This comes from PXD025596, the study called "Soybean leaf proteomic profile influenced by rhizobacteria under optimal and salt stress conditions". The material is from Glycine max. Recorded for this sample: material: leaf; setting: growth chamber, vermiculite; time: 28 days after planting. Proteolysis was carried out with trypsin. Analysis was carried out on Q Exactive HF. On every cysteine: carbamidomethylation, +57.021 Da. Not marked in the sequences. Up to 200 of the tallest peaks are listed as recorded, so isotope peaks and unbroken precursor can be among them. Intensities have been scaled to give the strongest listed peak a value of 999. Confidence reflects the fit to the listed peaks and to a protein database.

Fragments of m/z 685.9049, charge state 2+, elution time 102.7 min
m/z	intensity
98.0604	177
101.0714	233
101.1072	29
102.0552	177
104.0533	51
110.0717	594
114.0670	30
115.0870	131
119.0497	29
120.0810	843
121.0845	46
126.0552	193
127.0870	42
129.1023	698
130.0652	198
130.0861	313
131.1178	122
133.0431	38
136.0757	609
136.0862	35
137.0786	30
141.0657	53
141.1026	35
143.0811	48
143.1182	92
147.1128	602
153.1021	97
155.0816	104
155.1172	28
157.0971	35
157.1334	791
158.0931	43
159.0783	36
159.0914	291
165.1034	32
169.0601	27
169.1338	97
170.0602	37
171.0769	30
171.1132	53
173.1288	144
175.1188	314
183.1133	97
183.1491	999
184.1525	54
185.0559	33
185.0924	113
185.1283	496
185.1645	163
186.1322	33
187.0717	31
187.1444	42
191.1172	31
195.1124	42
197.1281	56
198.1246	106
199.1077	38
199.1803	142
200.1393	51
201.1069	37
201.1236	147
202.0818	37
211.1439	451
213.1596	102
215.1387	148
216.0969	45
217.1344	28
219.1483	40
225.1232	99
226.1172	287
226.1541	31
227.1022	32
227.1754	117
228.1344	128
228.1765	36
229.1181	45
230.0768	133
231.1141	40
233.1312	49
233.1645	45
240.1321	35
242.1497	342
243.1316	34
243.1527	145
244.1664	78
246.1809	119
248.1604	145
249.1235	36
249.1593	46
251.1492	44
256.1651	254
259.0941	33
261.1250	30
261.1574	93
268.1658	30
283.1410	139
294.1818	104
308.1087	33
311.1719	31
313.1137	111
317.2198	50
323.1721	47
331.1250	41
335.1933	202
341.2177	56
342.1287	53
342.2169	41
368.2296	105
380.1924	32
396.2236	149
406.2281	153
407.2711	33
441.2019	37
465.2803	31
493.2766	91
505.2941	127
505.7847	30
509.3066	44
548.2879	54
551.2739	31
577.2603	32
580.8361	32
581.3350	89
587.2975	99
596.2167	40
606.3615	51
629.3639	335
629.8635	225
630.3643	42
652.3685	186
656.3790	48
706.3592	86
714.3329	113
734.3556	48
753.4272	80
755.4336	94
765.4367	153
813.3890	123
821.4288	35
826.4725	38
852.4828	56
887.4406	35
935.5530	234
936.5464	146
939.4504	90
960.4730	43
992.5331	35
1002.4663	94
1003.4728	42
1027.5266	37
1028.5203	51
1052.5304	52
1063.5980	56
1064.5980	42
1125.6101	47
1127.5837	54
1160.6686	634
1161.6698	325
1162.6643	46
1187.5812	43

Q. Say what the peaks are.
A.
147.1128	y1 +K
248.1604	y2 +T
335.1933	y3 +S
406.2281	y4 +A
505.2941	y5 +V
652.3685	y6 +F
935.5530	y9 +GIL
1160.6686	y11 +PQ
580.8361	y11²⁺
629.3639	y12²⁺ +P
211.1439	b2 +LP
493.2766	b5 +PQG
606.3615	b6 +I
129.1023	y1-H2O
130.0861	y1-NH3
183.1491	a2
465.2803	a5
283.1410	int(PQG)
323.1721	int(PPQ)
380.1924	int(PPQG)
396.2236	int(PQGI)
509.3066	int(PQGIL)
656.3790	int(PQGILF)
101.0714	immonium Q
101.1072	immonium K
120.0810	immonium F
121.0845	immonium F+i
184.1525	a2+i
629.8635	y12²⁺+i
630.3643	y12²⁺+2i
1161.6698	y11+i
1162.6643	y11+2i

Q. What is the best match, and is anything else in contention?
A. LPPQGILFVASTK (0.99)

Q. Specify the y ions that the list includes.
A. y1, y2, y3, y4, y5, y6, y9, y11 and y12.

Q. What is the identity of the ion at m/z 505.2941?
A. The peak at m/z 505.2941 is y5: the last 5 residues (VASTK), charge 1+.

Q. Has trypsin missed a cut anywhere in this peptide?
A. None were missed.